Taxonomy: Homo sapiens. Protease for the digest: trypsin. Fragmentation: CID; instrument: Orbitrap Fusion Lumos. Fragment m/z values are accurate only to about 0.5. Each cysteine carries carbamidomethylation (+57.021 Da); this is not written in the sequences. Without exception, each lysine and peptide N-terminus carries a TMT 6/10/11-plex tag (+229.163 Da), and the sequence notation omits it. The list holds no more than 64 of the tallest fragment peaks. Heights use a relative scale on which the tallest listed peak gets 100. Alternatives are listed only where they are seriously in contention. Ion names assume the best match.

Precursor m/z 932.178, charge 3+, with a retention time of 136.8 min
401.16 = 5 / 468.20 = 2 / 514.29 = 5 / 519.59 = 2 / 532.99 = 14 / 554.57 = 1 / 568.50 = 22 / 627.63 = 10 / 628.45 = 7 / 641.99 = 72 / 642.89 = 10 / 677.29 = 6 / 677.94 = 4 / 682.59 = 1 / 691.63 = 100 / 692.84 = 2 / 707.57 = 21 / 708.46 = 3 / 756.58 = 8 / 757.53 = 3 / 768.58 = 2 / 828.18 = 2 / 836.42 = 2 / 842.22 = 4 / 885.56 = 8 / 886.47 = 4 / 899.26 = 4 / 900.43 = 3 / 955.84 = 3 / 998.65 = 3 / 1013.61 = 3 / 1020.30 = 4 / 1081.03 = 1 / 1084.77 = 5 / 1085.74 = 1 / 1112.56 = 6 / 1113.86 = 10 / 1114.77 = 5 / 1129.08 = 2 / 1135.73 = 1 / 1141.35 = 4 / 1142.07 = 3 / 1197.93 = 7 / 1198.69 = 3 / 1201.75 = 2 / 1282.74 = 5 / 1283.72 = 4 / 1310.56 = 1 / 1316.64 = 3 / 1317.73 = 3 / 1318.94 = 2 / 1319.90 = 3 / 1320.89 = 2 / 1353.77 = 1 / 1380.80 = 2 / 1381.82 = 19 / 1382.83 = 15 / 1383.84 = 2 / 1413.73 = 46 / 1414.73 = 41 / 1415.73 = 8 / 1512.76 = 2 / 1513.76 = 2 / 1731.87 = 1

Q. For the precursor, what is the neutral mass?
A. Multiplying (m/z − 1.00728) by 3 gives a neutral mass of 2793.512 Da.

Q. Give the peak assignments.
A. 401.16 = y3 | 514.29 = y4 | 627.63 = y5 | 756.58 = y6 | 885.56 = y7 | 998.65 = y8 | 1112.56 = y9 | 1316.64 = y11 | 1413.73 = y12 | 707.57 = y12^2 | 1512.76 = y13 | 532.99 = b5^2 | 1135.73 = b6 | 568.50 = b6^2 | 1282.74 = b7 | 641.99 = b7^2 | 1381.82 = b8 | 691.63 = b8^2 | 768.58 = b10^2 | 842.22 = b11^2 | 899.26 = b12^2 | 955.84 = b13^2 | 1020.30 = b14^2 | 1084.77 = b15^2 | 1141.35 = b16^2 | 1197.93 = b17^2 | 757.53 = y6+i | 886.47 = y7+i | 1283.72 = b7+i | 1317.73 = y11+i | 1382.83 = b8+i | 1414.73 = y12+i | 1513.76 = y13+i

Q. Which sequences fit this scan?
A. YKGQEAFVPGFNIEELLPER, confident

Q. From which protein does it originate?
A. Carbonic anhydrase 12 (CA12, O43570), residues 195 to 214.

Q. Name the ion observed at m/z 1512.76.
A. The ion observed at m/z 1512.76 is y13. It represents the last 13 residues (VPGFNIEELLPER), charge 1+.

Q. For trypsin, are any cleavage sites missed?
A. 1, namely after K2.

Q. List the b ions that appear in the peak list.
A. b5, b6, b7, b8, b10, b11, b12, b13, b14, b15, b16 and b17.